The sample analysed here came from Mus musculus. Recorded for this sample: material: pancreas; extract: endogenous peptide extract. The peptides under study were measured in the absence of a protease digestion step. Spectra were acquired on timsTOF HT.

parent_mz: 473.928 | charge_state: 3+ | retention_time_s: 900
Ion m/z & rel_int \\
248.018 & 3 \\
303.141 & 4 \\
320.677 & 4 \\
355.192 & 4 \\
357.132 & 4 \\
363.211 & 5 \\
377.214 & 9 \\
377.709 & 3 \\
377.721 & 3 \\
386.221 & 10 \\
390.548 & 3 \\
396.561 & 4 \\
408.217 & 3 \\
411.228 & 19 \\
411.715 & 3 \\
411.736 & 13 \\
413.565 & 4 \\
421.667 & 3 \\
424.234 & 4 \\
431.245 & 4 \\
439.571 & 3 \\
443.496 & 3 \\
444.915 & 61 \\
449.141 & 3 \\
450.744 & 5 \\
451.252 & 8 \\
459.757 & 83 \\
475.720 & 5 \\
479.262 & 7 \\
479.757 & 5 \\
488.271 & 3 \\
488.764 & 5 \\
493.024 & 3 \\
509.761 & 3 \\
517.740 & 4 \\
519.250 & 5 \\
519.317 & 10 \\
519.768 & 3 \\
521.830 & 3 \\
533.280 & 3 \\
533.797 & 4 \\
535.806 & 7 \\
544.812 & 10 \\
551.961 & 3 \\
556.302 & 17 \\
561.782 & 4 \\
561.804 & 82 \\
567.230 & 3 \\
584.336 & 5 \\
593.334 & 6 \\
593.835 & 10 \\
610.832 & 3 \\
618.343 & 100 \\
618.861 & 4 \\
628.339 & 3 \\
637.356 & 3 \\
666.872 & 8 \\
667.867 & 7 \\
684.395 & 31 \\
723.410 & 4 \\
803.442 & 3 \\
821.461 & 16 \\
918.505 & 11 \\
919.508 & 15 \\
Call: SPIGFPHKRPHF
Confidence: near certain, 99%
PTMs: none
Calculated monoisotopic mass: 1418.7571 Da
Backbone bonds with an ion: 9 of 11
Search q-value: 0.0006
Source protein: Clusterin (Clu, Q06890)
Protein positions: 206-217
Organism: Mus musculus
Observed mass: 1418.762 Da
Identified fragments:
618.343 y10^2
459.757 y7^2
561.804 y9^2
444.915 y11^3
684.395 y5
411.228 y6^2
556.302 y4
821.461 y6
918.505 y7
519.317 int(PHKR)
451.252 y7-17^2
666.872 y11^2
363.211 int(PHK)
424.234 b8-17^2
303.141 y2
355.192 b4